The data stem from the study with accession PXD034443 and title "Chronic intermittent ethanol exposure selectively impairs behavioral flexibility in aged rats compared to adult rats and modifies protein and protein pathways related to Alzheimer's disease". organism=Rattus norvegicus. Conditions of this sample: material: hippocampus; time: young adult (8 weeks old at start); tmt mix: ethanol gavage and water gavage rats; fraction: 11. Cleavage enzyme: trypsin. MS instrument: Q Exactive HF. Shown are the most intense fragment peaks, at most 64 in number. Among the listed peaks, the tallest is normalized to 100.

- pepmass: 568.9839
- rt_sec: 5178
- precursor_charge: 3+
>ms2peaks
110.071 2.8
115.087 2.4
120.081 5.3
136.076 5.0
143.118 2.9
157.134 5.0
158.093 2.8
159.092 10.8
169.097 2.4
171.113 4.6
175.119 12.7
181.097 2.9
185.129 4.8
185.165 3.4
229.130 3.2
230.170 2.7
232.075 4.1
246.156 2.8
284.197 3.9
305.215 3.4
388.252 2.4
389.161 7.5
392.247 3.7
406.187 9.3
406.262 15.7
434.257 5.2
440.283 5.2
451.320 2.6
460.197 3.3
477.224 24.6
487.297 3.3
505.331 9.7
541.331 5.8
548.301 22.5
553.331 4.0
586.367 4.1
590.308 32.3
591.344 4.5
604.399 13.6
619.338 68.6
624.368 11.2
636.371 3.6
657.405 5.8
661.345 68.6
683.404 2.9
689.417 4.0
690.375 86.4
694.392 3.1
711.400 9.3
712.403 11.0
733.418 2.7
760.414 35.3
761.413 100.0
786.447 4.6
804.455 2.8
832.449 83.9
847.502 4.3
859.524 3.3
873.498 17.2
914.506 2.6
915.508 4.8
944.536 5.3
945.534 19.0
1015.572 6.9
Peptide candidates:
* (tmtpro)-ENAAAALVALAC(cam)AR (0.99)
Calculated monoisotopic mass: 1703.9313 Da
Mass error: -0.9 ppm
Share of listed intensity explained: 80%
Backbone bonds with an ion: 13 of 13
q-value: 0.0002
From protein: HECT domain E3 ubiquitin protein ligase 4 (Hectd4, A0A8I5ZZM0)
Species: Rattus norvegicus
Order taken from the database: none
Peak identities: y1 = 175.119, y2 = 246.156, y3 = 406.187, y4 = 477.224, y5 = 590.308, y6 = 661.345, y7 = 760.414, y8 = 873.498, y9 = 944.536, y10 = 1015.572, b1 = 434.257, b2 = 548.301, b3 = 619.338, b4 = 690.375, b5 = 761.413, b6 = 832.449, b7 = 945.534, y1-NH3 = 158.093, y2-NH3 = 229.130, y3-NH3 = 389.161, y4-NH3 = 460.197, a1 = 406.262, a3 = 591.344, a5 = 733.418, a6 = 804.455, int. VA-CO = 143.118, int. AL-CO = 157.134, int. VA = 171.113, int. AL = 185.129, int. AC(cam) = 232.075, int. ALV = 284.197, cleaved tag = 305.215